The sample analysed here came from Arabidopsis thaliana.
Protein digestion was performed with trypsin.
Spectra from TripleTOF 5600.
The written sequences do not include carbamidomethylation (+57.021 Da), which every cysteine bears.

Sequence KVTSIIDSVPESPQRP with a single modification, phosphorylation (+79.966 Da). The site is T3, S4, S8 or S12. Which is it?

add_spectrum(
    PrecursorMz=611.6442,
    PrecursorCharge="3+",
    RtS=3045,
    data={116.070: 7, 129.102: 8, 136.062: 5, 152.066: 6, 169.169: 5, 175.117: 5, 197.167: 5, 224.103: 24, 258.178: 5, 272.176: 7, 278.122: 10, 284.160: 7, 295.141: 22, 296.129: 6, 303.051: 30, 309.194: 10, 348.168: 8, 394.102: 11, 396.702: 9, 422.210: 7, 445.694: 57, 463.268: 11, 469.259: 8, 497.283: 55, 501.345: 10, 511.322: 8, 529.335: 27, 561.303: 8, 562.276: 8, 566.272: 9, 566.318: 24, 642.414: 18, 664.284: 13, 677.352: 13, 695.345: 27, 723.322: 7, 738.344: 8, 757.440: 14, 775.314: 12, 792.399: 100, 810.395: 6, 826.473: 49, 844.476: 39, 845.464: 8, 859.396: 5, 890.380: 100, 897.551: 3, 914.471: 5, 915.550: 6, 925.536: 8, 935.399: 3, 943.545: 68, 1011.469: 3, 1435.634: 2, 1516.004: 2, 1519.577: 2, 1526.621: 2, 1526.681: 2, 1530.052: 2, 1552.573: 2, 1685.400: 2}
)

Fits S12, not S8: y7++ at 445.694, y7 at 890.380 and b9 at 943.545. y7++ at 445.694, y7 at 890.380 and b9 at 943.545 will fit S12 but will not fit S4. A modification at S12 accounts for y7++ at 445.694, y7 at 890.380 and b9 at 943.545, whereas one at T3 does not. The site of modification is S12; the peptide is KVTSIIDSVPES(ph)PQRP.

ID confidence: confident, 99%
Identified fragments: 116.07 y1 | 272.18 y2 | 284.16 internal-SVP | 394.10 internal-PES(ph) | 396.70 y7-H3PO4++ | 445.69 y7++ | 463.27 b9-H2O++ | 497.28 y4 | 511.32 b5-H2O | 529.34 b5 | 642.41 b6 | 664.28 y5 | 695.35 y6-H3PO4 | 757.44 b7 | 775.31 y6-H2O | 792.40 y7-H3PO4 | 826.47 b8-H2O | 844.48 b8 | 890.38 y7 | 915.55 a9 | 925.54 b9-H2O | 943.55 b9